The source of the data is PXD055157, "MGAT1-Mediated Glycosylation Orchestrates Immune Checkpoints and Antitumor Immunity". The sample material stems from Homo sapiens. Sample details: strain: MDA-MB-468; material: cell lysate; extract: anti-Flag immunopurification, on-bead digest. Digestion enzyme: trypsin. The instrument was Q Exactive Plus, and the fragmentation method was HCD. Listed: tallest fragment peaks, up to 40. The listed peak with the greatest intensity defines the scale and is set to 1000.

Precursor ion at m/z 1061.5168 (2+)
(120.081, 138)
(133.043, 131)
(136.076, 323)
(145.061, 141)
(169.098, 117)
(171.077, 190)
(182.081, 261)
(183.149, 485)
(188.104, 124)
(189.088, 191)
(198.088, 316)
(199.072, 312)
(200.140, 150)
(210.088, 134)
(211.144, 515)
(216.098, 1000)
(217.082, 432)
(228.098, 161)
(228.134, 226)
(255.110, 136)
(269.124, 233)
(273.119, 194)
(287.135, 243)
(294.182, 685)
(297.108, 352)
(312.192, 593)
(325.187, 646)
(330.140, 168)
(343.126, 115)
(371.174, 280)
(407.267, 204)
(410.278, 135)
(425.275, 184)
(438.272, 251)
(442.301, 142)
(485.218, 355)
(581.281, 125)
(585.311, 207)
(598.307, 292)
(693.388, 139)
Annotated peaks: y1 +Y = 182.081; y2 +D = 297.108; b2 +NT = 216.098; b3 +A = 287.135; b2-H2O = 198.088; b2-NH3 = 199.072; b3-H2O = 269.124; b7-H2O = 693.388; a2 = 188.104; int GSQ-H2O = 255.110; int GSQ = 273.119; int PLT-H2O = 294.182; int PLT = 312.192; int PLN = 325.187; int GSQG = 330.140; int LC(+57.02)P = 371.174; int PLTL = 425.275; int PLNI = 438.272; int C(+57.02)PLN = 485.218; C(cam) immonium = 133.043; Y immonium = 136.076
Peptide call: NTAPLTLC(+57.02)PLNIGSQGSTDY
How sure: 60%